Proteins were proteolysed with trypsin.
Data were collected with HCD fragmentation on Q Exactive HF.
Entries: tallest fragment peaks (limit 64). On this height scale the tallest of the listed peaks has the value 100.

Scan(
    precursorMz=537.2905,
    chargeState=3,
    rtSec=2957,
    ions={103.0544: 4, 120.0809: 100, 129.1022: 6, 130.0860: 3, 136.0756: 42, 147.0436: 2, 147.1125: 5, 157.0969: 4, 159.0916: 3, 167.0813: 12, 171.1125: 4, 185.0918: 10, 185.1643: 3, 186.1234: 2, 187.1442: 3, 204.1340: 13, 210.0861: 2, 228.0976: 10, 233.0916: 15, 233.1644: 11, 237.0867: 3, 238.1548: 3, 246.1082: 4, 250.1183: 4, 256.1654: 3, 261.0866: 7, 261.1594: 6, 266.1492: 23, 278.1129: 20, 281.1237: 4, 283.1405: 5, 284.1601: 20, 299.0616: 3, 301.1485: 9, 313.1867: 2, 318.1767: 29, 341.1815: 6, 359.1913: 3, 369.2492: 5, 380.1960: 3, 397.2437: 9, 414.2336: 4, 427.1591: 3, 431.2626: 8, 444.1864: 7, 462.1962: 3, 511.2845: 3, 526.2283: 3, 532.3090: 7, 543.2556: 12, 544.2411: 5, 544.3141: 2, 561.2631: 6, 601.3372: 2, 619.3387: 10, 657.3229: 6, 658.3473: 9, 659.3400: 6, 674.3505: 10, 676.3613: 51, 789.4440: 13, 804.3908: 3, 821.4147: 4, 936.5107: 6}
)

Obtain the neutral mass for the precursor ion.
Evaluating 3 × (m/z − 1.00728) gives 1608.850 Da.

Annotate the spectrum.
147.11 y1 +K
204.13 y2 +G
318.18 y3 +N
431.26 y4 +I
532.31 y5 +T
619.34 y6 +S
676.36 y7 +G
789.44 y8 +L
936.51 y9 +F
278.11 b2 +YN
462.20 b4 +PS
561.26 b5 +V
674.35 b6 +I
821.41 b7 +F
129.10 y1-H2O
130.09 y1-NH3
186.12 y2-H2O
301.15 y3-NH3
414.23 y4-NH3
658.35 y7-H2O
659.34 y7-NH3
261.09 b2-NH3
444.19 b4-H2O
543.26 b5-H2O
544.24 b5-NH3
657.32 b6-NH3
804.39 b7-NH3
250.12 a2
157.10 int PS-CO
167.08 int PS-H2O
171.11 int LG
185.09 int PS
228.10 int GST-H2O
233.16 int IF-CO
246.11 int GST
261.16 int IF
266.15 int PSV-H2O
284.16 int PSV
359.19 int LGST
397.24 int PSVI
544.31 int PSVIF
120.08 imm(F)
136.08 imm(Y)

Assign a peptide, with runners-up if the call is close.
YNPSVIFLGSTINGK
Certainty: 99%
Lower-ranked matches: none

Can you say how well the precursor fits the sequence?
We calculate m/z 537.2910, so the error is -0.9 ppm.